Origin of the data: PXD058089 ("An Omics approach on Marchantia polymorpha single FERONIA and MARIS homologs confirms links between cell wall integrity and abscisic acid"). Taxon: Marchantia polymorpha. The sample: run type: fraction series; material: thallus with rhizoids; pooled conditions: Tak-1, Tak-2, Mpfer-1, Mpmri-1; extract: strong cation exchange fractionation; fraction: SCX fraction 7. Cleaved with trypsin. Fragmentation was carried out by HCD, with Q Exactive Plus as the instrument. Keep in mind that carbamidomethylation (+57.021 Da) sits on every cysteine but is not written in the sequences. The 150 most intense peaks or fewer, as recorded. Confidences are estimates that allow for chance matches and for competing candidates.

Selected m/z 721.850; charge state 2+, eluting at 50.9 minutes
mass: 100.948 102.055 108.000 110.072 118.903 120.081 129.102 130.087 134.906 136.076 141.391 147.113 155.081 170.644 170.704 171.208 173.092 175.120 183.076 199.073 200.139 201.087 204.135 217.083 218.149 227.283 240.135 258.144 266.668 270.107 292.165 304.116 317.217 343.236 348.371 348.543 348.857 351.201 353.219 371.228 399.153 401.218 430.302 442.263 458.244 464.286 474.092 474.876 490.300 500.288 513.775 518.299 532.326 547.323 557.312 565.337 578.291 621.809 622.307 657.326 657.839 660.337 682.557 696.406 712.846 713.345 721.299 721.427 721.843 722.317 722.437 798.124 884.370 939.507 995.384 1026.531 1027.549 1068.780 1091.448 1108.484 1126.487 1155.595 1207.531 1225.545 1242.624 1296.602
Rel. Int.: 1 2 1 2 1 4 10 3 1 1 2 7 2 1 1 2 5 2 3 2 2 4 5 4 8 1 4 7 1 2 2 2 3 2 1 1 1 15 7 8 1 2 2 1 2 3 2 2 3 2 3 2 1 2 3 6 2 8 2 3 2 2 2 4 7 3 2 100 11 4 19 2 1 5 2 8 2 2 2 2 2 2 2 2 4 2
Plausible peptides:
1. EASESGWHELVAK (confidence 0.99)
Modified residues: none
Calculated monoisotopic mass: 1441.6838 Da
Share of listed intensity explained: 33%
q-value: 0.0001
Precursor neutral mass: 1441.685 Da
Peak annotations: a1 = 102.06; immonium H = 110.07; y1-H2O = 129.10; y1-NH3 = 130.09; y1 = 147.11; a2 = 173.09; b2-H2O = 183.08; int SE-H2O = 199.07; y2-H2O = 200.14; b2 = 201.09; int SE = 217.08; y2 = 218.15; b3-H2O = 270.11; int SES = 304.12; y3 = 317.22; b4-H2O = 399.15; y4 = 430.30; y9++ = 513.78; y10++ = 578.29; y11++ = 621.81; y11++ 13C = 622.31; y12++ = 657.33; y6 = 696.41; parent-H2O++ = 712.85; parent-H2O++ 13C = 713.35; b8 = 884.37; y8 = 939.51; b9-H2O = 995.38; y9 = 1026.53; b10-H2O = 1108.48; b10 = 1126.49; y10 = 1155.60; b11-H2O = 1207.53; b11 = 1225.55; y11 = 1242.62; b12 = 1296.60